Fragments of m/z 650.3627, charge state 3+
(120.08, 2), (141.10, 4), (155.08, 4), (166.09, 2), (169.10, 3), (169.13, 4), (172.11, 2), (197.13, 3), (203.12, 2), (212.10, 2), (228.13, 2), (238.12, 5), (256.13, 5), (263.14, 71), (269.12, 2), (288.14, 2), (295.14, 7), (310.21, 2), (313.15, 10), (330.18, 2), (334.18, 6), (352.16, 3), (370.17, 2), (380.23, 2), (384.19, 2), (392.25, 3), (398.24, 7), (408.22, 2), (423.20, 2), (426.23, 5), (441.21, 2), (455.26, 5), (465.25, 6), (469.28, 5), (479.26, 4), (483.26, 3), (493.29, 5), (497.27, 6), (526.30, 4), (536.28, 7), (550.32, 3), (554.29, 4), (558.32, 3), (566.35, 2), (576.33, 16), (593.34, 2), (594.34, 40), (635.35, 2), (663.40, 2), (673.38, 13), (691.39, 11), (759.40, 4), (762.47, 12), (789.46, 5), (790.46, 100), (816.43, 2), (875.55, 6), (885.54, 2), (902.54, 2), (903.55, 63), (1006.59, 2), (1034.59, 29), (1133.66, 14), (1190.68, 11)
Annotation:
- 120.08: imm(F)
- 141.10: internal AP-28
- 155.08: internal GP
- 166.09: y1
- 169.10: internal AP
- 169.13: internal PV-28
- 197.13: internal PV
- 212.10: internal GPG
- 238.12: internal PGT-18
- 256.13: internal PGT
- 263.14: y2
- 288.14: internal MVG
- 310.21: internal PVI
- 313.15: internal GPGT
- 334.18: y3
- 392.25: b1
- 426.23: internal PGTGI
- 493.29: b2
- 497.27: internal PGTGIA
- 566.35: a3
- 576.33: b3-18
- 594.34: b3
- 663.40: a4
- 673.38: b4-18
- 691.39: b4
- 759.40: y8
- 762.47: a5
- 790.46: b5
- 816.43: y9
- 875.55: a6
- 885.54: b6-18
- 903.55: b6
- 1006.59: a7
- 1034.59: b7
- 1133.66: b8
- 1190.68: b9
Likeliest peptide: (+304.21)-STTPVIMVGPGTGIAPF
Estimated probability: 99%
Could also be: none in contention
Modifications: a TMTpro tag on the N-terminus
Molecular formula: C83[13C]7H146N18[15N]2O25S
Monoisotopic mass: 1948.0664 Da
Mass error: -0.1 ppm
Explained intensity: 83%
Stretches of unproven order: P10-I14

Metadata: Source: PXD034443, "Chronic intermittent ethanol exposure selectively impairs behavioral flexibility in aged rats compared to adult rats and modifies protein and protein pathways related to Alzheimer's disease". Biological source: Rattus norvegicus. The sample: material: hippocampus; time: aged (70 weeks old at start); tmt mix: ethanol gavage and water gavage rats; fraction: 11. The digestion used trypsin. The mass spectrometer was Q Exactive HF.